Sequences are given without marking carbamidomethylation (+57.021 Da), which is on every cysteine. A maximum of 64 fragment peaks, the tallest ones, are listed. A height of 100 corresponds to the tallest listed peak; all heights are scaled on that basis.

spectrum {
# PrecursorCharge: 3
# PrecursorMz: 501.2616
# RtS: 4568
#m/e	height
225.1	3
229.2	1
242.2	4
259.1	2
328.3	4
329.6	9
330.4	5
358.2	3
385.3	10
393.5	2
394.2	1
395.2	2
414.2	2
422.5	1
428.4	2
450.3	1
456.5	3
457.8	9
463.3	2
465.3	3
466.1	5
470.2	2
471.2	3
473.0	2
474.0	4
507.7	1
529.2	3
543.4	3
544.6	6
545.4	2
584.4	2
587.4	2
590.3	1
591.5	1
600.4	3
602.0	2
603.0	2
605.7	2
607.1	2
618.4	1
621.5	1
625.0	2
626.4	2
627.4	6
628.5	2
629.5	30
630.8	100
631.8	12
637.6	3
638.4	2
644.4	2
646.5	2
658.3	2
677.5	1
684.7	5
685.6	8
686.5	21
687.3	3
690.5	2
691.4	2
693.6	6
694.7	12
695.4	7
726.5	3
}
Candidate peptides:
1) IQGDDWEPR(+10.01)PLR(+10.01) (99%)
Molecular formula: C53[13C]12H100N12[15N]8O20; Theoretical neutral mass: 1500.7588 Da; Precursor error: +2.8 ppm; Cleavages seen: 4 of 11; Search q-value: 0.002
Identified fragments: 658.3 [y5]; 329.6 [y5^2]; 630.8 [y10^2]; 694.7 [y11^2]; 242.2 [b2]; 529.2 [b5]; 543.4 [y4-H2O]; 385.3 [y6-H2O^2]; 457.8 [y11-H2O^3]; 225.1 [b2-NH3]

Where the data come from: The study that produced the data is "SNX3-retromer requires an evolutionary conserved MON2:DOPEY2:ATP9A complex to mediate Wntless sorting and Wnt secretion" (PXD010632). The biological source of the sample is Homo sapiens. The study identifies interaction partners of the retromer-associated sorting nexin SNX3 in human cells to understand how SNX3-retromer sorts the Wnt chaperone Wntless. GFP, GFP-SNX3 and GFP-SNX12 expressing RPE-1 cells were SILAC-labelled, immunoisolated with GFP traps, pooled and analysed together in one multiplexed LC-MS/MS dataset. Digested with trypsin. Instrument and fragmentation method: LTQ Orbitrap Velos, CID. Expect fragment mass errors of up to 0.5 m/z.